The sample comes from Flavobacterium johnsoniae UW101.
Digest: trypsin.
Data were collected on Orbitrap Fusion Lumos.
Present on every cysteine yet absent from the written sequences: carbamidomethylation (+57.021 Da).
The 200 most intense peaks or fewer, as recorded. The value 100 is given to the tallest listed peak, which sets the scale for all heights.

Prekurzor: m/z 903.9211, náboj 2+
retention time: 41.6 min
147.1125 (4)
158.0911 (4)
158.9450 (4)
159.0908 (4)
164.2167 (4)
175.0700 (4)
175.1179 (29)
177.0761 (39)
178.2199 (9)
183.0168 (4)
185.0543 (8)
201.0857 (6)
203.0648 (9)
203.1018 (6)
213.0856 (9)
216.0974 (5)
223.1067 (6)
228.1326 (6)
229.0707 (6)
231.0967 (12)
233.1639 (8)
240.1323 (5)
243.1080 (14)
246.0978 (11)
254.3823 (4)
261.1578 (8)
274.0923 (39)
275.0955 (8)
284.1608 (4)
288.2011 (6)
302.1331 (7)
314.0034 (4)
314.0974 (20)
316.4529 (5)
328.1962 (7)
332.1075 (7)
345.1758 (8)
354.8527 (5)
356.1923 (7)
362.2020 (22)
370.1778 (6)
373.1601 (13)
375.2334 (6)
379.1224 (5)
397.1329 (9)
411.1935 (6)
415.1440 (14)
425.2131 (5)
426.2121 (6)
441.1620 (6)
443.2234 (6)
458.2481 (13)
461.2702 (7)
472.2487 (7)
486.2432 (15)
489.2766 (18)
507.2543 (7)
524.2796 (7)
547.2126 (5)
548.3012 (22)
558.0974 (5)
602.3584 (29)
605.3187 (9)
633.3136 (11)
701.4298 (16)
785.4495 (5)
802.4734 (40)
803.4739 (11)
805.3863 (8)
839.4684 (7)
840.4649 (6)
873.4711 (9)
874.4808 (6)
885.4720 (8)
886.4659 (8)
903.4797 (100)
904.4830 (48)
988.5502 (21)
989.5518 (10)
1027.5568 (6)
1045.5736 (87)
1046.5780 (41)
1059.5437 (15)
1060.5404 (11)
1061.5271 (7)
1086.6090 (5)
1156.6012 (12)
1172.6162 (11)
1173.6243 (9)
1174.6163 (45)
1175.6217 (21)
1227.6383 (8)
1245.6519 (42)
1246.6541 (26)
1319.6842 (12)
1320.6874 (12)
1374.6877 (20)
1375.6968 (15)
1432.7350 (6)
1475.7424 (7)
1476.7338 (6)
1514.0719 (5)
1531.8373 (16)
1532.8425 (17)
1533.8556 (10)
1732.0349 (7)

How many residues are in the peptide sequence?
Residues: 16.

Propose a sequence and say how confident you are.
DSETEAEGWTVINSLR, high

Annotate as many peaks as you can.
* 175.1179 = y(1)
* 288.2011 = y(2)
* 375.2334 = y(3)
* 489.2766 = y(4)
* 602.3584 = y(5)
* 701.4298 = y(6)
* 802.4734 = y(7)
* 988.5502 = y(8)
* 1045.5736 = y(9)
* 1174.6163 = y(10)
* 1245.6519 = y(11)
* 1374.6877 = y(12)
* 1475.7424 = y(13)
* 203.0648 = b(2)
* 332.1075 = b(3)
* 158.0911 = y(1)-NH3
* 472.2487 = y(4)-NH3
* 785.4495 = y(7)-NH3
* 1027.5568 = y(9)-H2O
* 1156.6012 = y(10)-H2O
* 1227.6383 = y(11)-H2O
* 185.0543 = b(2)-H2O
* 314.0974 = b(3)-H2O
* 415.1440 = b(4)-H2O
* 175.0700 = a(2)
* 201.0857 = int. EA
* 203.1018 = int. ET-CO
* 213.0856 = int. ET-H2O
* 228.1326 = int. IN
* 231.0967 = int. ET
* 302.1331 = int. TEA
* 159.0908 = Imm-W
* 803.4739 = y(7) iso1
* 989.5518 = y(8) iso1
* 1046.5780 = y(9) iso1
* 1175.6217 = y(10) iso1
* 1246.6541 = y(11) iso1
* 1375.6968 = y(12) iso1
* 1476.7338 = y(13) iso1